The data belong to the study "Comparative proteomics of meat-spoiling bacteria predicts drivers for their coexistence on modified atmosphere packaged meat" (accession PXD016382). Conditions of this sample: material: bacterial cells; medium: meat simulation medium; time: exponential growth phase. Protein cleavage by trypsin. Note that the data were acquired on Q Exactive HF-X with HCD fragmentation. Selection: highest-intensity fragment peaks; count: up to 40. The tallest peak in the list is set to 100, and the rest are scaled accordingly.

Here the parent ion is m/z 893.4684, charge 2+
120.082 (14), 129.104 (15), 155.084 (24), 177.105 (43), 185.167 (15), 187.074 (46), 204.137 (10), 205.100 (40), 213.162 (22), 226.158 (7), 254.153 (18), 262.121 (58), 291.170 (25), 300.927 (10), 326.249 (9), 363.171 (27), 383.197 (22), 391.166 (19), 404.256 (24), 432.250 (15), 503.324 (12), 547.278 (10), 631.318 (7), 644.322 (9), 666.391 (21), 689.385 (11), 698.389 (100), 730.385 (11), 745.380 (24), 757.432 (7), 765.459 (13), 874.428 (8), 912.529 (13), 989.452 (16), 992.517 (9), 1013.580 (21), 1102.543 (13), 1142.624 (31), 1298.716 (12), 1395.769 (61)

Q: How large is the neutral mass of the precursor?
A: With 1.00728 as the proton mass, (m/z − 1.00728) × 2 = 1784.922 Da.

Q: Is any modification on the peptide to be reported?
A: None to report.

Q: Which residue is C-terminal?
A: Lysine (K).

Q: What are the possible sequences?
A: {"GFGEPGVETFVYVLSGK": "99%"}

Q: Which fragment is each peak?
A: 204.137 = y2 +GK, 291.170 = y3 +S, 404.256 = y4 +L, 503.324 = y5 +V, 666.391 = y6 +Y, 765.459 = y7 +V, 912.529 = y8 +F, 1013.580 = y9 +T, 1142.624 = y10 +E, 1298.716 = y12 +GV, 1395.769 = y13 +P, 698.389 = y13++, 205.100 = b2 +GF, 262.121 = b3 +G, 391.166 = b4 +E, 129.104 = y1-H2O, 689.385 = y13-H2O++, 1102.543 = b11-H2O, 177.105 = a2, 363.171 = a4, 155.084 = PG internal, 185.167 = VL-CO internal, 187.074 = GE internal, 213.162 = VL internal, 254.153 = PGV internal, 383.197 = EPGV internal, 631.318 = PGVETF internal, 120.082 = Imm-F

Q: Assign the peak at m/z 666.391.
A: m/z 666.391, ion y6, the last 6 residues (YVLSGK), charge 1+.

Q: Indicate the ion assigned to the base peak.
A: m/z 698.389 is due to y13++, that is, the last 13 residues (PGVETFVYVLSGK), charge 2+.

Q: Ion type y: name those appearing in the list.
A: y2, y3, y4, y5, y6, y7, y8, y9, y10, y12 and y13.

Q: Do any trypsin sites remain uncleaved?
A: Zero missed sites.